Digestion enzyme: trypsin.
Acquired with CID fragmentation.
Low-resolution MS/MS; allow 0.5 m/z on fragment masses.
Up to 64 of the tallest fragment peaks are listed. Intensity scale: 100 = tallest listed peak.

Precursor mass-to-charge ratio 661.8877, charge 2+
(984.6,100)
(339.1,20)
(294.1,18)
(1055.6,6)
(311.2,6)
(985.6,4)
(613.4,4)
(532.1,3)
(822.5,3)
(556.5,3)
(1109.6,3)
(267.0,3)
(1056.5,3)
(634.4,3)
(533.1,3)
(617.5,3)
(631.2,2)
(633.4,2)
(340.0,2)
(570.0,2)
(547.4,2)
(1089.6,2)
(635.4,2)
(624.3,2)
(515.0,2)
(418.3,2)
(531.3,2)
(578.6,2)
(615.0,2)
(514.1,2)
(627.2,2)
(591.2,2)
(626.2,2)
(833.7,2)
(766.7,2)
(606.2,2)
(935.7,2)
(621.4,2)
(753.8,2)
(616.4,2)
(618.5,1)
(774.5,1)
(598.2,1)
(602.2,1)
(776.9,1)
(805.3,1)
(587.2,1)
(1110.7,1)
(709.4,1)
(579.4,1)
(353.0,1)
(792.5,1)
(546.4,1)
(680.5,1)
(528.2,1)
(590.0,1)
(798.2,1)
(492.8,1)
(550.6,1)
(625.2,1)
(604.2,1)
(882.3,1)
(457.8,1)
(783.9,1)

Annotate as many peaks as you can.
y9 = 984.6, y11++ +LK = 613.4, b3 +D[Dehydrated]LK = 339.1, b5-H2O = 547.4, a3 = 311.2, y9 M+1 = 985.6

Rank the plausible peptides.
D[Dehydrated]LKPENLLLASK
Probability: 90%

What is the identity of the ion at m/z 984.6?
Peak at m/z 984.6, assigned y9: the last 9 residues (PENLLLASK), charge 1+.

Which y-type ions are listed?
y9 and y11.